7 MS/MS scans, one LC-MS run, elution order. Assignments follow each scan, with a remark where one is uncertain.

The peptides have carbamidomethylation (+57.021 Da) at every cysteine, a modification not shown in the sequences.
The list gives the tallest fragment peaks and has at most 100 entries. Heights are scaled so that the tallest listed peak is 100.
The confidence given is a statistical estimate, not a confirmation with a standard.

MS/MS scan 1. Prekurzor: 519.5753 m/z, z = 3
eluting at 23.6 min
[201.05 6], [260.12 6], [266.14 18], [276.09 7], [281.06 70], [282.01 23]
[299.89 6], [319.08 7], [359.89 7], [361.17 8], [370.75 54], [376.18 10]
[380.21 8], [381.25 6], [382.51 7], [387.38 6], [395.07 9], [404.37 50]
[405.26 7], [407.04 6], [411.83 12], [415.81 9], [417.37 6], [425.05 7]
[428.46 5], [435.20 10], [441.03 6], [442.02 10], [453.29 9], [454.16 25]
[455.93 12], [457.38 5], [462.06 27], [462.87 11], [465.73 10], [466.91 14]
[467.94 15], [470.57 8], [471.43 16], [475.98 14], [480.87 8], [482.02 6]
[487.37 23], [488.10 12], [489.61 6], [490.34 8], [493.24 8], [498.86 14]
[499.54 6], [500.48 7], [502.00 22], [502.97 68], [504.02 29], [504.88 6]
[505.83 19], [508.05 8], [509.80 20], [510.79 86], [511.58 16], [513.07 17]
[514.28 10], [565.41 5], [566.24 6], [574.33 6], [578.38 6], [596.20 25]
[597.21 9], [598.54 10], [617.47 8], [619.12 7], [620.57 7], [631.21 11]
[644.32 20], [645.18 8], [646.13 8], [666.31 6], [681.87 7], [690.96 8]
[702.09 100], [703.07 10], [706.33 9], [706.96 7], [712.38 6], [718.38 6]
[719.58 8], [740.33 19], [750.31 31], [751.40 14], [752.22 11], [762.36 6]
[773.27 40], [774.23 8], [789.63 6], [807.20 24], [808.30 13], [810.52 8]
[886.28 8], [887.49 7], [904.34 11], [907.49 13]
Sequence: unidentified
Neutral mass: 1555.704 Da

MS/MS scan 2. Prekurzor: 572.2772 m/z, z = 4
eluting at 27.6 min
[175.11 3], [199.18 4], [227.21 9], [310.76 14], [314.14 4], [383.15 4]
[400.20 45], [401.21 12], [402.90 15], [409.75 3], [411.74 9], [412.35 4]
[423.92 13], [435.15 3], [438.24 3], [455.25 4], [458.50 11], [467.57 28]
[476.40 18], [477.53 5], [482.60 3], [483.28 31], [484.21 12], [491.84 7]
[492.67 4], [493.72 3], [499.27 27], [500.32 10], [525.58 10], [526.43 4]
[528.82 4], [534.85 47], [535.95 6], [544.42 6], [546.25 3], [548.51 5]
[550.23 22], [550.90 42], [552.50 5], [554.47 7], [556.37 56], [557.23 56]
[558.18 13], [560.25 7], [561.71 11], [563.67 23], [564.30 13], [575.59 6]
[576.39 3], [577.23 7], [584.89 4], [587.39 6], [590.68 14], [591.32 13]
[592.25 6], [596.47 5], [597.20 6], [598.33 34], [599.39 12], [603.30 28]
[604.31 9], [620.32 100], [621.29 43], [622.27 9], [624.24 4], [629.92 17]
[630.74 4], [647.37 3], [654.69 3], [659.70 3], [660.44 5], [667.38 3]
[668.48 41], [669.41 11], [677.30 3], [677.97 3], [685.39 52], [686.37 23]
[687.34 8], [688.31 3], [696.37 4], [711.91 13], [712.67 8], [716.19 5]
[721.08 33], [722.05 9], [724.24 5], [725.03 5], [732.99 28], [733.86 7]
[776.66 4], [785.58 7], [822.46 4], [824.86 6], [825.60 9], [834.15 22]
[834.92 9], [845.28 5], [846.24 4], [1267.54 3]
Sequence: [+43.0058]-RSPVHPESSEGEEHSVVPQR (moderate)
Neutral mass: 2285.080 Da
Explained peaks:
- b5, 620.32
- y15^3, 556.37
- y6, 685.39
- b14^3, 534.85
- y3, 400.20
- b5 13C, 621.29
- b12^2, 668.48
- y5, 598.33
- y13^2, 721.08
- b4, 483.28
- b5-17, 603.30
- b13^2, 732.99
- y4, 499.27
- y6 13C, 686.37
- b15^3, 563.67
- y15^2, 834.15
- y8^2, 476.40
- b17^3, 629.92
- b11^3 or y7-18^2, 402.90
- b5^2, 310.76
- b7^2, 423.92
- y13-18^2, 711.91
- y3 13C, 401.21
- y5 13C, 599.39
- b4 13C, 484.21
- y4 13C, 500.32
- b5-17 13C, 604.31
- y7^2, 411.74
- y14^2, 785.58
- a4, 455.25
- y7, 822.46
- y3-17, 383.15
- y1, 175.11
- y12^2, 677.30

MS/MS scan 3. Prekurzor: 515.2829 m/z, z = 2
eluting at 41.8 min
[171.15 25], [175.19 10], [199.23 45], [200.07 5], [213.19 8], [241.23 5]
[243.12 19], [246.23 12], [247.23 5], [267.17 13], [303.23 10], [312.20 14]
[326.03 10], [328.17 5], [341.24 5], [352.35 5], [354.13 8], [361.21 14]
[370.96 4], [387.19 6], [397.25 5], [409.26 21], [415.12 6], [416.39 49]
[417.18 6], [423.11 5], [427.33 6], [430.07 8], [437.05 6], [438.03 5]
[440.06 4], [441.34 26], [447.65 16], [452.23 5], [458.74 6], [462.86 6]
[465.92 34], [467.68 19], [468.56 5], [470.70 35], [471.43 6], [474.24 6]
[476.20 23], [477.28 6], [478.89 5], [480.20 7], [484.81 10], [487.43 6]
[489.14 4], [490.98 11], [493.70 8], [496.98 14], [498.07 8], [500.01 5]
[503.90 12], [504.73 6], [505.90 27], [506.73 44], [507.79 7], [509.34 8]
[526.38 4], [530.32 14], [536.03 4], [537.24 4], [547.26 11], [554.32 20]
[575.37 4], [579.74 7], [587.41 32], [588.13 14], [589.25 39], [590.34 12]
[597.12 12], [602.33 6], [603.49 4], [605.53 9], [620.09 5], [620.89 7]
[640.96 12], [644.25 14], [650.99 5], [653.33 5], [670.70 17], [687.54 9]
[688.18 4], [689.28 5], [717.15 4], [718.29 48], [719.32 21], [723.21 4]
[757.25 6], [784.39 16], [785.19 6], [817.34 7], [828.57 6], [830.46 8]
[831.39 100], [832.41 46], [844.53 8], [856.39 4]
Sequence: VVLEIDN[+0.9840]AR (very high)
Intensity explained: 48%
Neutral mass: 1028.551 Da
Explained peaks:
- y7, 831.39
- y7^2, 416.39
- y6, 718.29
- y7 13C, 832.41
- b2, 199.23
- prec-18^2, 506.73
- y5, 589.25
- y8^2, 465.92
- b4, 441.34
- a2, 171.15
- y4, 476.20
- y6 13C, 719.32
- b5, 554.32
- b7, 784.39
- y3, 361.21
- b3, 312.20
- y5 13C, 590.34
- y2, 246.23
- y1, 175.19
- b7 13C, 785.19
- y4 13C, 477.28
- a5, 526.38

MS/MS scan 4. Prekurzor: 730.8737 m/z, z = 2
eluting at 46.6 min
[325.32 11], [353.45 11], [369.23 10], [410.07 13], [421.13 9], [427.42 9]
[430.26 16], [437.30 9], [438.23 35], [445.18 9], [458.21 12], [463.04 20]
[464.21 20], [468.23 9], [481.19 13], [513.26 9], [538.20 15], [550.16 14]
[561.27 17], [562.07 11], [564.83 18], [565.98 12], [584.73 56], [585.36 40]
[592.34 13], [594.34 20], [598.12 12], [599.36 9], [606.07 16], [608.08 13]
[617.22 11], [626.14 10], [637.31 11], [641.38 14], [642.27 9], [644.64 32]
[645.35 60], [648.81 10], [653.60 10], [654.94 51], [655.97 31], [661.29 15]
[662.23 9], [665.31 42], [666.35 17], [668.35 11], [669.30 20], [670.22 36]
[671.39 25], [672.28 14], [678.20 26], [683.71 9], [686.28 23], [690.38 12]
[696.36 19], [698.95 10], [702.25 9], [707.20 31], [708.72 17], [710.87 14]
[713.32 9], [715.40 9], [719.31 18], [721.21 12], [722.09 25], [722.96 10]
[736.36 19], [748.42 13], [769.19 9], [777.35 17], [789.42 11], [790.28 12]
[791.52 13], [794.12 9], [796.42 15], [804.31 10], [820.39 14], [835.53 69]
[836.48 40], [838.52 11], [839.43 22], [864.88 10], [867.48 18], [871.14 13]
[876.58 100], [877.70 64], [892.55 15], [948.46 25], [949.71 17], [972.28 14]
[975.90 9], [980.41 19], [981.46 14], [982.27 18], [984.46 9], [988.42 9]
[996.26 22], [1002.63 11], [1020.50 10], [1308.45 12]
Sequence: YSDM[+15.9949]IVAAIQAEK[+6.0201] (very high)
Intensity explained: 24%
Neutral mass: 1459.733 Da
Explained peaks:
- y8, 835.53
- y6, 665.31
- y8 13C, 836.48
- b6-18, 707.20
- y9, 948.46
- prec-18^2, 722.09
- y5, 594.34
- y4-17, 464.21
- y7, 736.36
- b9, 980.41
- b8, 867.48
- y6 13C, 666.35
- b7, 796.42
- b9 13C, 981.46
- y4, 481.19
- b5-18, 608.08
- b12, 1308.45
- a5, 598.12
- b5, 626.14
- b4, 513.26

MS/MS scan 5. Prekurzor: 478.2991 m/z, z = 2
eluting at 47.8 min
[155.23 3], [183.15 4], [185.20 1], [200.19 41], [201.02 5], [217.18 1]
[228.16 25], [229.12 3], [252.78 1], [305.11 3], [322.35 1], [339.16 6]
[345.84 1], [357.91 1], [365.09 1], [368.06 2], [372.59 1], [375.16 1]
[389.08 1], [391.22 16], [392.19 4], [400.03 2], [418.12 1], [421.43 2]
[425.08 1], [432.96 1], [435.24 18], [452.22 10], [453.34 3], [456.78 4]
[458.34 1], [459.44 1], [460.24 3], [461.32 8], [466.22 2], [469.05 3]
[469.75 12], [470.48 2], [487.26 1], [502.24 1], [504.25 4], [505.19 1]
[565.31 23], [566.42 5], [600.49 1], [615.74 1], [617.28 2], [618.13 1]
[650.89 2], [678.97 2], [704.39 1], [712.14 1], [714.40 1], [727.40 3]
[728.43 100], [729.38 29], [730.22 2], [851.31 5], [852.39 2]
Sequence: NLYIISVK[+6.0201] (very high)
Intensity explained: 74%
Neutral mass: 954.584 Da
Explained peaks:
- y6, 728.43
- a2, 200.19
- y6 13C, 729.38
- b2, 228.16
- y5, 565.31
- y4-17, 435.24
- b3, 391.22
- y4, 452.22
- y3, 339.16
- y5 13C, 566.42
- b3 13C, 392.19
- b4, 504.25
- y4 13C, 453.34
- b4 13C, 505.19

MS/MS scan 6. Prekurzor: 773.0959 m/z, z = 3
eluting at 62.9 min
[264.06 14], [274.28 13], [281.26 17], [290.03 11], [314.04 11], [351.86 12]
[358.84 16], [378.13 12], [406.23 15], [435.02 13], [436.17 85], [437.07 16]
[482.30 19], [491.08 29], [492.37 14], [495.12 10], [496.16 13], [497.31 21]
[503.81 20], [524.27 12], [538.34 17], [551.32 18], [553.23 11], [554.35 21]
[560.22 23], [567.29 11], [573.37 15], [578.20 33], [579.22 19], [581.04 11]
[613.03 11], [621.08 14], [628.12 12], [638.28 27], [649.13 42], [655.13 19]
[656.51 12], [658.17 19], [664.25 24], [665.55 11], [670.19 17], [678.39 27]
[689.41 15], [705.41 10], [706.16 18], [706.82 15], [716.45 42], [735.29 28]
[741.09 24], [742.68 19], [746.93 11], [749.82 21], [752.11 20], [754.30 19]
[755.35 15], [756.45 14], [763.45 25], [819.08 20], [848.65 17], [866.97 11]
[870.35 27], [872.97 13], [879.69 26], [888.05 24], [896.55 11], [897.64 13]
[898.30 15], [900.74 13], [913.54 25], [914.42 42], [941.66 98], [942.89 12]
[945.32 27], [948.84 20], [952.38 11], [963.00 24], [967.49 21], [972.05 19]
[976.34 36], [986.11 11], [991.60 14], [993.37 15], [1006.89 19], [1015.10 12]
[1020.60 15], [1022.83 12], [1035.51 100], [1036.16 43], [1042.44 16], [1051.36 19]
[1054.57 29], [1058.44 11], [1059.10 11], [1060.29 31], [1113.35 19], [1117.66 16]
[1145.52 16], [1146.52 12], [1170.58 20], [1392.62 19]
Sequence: LK[+6.0201]GADPEDVITGAFK[+6.0201]VLDPEGK[+6.0201] (very high)
Intensity explained: 26%
Neutral mass: 2316.266 Da
Explained peaks:
- y20^2, 1035.51
- b18^2, 941.66
- y4, 436.17
- y17^2 or b9-17, 914.42
- b20^2, 1054.57
- b5, 491.08
- y7, 763.45
- y6, 664.25
- y19^2, 1006.89
- y5, 551.32
- b11, 1145.52
- y4 13C, 437.07
- b11^2, 573.37
- y8, 897.64
- b11 13C, 1146.52

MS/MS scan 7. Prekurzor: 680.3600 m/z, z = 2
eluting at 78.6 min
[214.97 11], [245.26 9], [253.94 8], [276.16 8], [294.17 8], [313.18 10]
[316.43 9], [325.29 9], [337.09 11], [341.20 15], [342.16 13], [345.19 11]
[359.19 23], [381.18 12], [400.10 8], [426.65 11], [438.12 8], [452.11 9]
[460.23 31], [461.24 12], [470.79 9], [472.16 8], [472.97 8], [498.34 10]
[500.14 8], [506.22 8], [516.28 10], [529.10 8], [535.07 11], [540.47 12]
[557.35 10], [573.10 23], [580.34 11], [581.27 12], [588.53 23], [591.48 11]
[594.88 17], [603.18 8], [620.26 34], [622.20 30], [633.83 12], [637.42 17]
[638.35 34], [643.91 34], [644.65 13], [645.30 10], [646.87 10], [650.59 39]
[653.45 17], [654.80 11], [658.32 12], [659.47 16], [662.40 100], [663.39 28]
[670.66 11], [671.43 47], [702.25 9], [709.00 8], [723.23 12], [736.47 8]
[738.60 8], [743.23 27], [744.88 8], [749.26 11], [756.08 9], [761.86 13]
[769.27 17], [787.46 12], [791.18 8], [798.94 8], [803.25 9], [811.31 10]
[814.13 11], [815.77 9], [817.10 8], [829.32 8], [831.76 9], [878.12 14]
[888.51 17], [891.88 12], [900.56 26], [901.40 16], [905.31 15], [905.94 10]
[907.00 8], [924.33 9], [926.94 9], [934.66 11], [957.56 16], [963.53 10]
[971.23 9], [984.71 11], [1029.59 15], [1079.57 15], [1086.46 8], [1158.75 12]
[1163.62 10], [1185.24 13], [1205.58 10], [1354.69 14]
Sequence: [+43.0058]-SLDLDSIIDAVR (very low)
Neutral mass: 1358.705 Da
Explained peaks:
- prec-18^2, 671.43
- y4, 460.23
- b8, 900.56
- b3, 359.19
- y8, 888.51
- b8 13C, 901.40
- b3-18, 341.20
- y4 13C, 461.24
- b7, 787.46
- y3, 345.19
- b4, 472.16
- b10, 1086.46

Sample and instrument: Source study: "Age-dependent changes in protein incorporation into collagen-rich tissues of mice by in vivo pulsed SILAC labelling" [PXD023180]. The sample material stems from Mus musculus. The sample: treatment: pulsed SILAC heavy lysine diet. Protein digestion was performed with trypsin. Fragmentation technique: CID. Fragment tolerance: 0.5 m/z.